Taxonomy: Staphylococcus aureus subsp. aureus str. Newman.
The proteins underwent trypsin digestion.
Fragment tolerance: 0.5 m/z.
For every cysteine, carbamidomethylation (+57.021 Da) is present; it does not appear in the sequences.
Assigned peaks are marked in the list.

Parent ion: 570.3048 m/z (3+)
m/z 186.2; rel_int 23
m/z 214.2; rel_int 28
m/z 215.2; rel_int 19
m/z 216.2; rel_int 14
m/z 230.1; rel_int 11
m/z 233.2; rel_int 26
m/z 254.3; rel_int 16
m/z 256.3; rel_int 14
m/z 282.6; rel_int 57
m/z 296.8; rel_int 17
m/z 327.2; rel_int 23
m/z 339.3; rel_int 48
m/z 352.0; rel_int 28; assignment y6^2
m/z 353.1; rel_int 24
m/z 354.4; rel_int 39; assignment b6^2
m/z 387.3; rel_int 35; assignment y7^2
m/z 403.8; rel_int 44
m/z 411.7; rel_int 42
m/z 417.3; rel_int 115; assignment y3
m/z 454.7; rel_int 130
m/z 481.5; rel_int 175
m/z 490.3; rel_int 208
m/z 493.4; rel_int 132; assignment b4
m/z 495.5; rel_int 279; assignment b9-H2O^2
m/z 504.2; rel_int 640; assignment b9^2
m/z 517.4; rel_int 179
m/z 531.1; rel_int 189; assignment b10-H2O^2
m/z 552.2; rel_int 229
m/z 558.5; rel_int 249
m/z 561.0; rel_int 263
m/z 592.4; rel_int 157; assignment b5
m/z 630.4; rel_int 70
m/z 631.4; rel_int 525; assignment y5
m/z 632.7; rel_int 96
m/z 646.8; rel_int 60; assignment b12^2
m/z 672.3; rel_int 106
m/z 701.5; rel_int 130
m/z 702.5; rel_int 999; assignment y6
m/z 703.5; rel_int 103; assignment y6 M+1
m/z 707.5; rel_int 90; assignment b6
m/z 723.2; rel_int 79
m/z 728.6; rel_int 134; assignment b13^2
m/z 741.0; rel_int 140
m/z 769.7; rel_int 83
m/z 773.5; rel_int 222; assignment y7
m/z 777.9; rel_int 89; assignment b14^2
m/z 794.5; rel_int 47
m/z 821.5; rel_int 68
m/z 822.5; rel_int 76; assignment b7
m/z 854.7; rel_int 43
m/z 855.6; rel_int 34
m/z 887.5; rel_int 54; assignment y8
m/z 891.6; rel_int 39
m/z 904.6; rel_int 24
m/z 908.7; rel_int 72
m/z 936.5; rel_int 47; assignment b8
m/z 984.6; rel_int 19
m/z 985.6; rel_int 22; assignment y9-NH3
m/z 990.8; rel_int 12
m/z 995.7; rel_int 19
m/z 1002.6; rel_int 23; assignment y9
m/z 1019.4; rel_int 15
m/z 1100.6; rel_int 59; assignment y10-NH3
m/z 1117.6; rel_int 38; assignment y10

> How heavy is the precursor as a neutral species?
1707.893 Da; that is (m/z − 1.00728) times 3.

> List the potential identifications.
#1 LR[+10.0083]NVVDDNAADVYVK[+8.0142] | 99%

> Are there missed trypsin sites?
The peptide contains none.